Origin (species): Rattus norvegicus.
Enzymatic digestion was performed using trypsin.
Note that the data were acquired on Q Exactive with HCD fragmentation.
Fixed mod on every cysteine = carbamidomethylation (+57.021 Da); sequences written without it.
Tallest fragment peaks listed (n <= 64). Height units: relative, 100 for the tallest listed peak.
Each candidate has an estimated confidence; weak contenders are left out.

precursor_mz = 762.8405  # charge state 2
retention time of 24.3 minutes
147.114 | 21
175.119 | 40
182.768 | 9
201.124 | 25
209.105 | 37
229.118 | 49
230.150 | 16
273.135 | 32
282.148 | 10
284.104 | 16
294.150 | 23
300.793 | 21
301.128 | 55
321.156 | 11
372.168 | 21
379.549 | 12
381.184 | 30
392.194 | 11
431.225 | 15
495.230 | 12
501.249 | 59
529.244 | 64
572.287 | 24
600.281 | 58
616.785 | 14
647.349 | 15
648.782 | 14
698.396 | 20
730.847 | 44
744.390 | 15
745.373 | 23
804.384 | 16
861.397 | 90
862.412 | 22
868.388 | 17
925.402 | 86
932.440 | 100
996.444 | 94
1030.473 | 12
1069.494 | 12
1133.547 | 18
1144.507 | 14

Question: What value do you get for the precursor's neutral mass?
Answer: 1523.666 Da, obtained as 2 × (m/z − 1.00728).

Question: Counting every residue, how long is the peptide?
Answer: It has 14 residues.

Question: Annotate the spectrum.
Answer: 147.114: y1 +K, 294.150: y2 +M[Oxidation], 381.184: y3 +S, 495.230: y4 +N, 868.388: y8, 925.402: y9 +G, 996.444: y10 +A, 648.782: y12++ +YH, 229.118: b2 +VE, 529.244: b4 +YH, 600.281: b5 +A, 1030.473: b10, 1144.507: b11 +N, 230.150: y2-CH4SO, 431.225: y4-CH4SO, 804.384: y8-CH4SO, 201.124: a2, 501.249: a4, 572.287: a5, 730.847: parent-CH4SO++, 209.105: int HA, 372.168: int YHA

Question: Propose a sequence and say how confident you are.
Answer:
- VEYHAGGSTQNSM[Oxidation]K, probability 0.99

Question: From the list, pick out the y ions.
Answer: y1, y2, y3, y4, y8, y9, y10 and y12.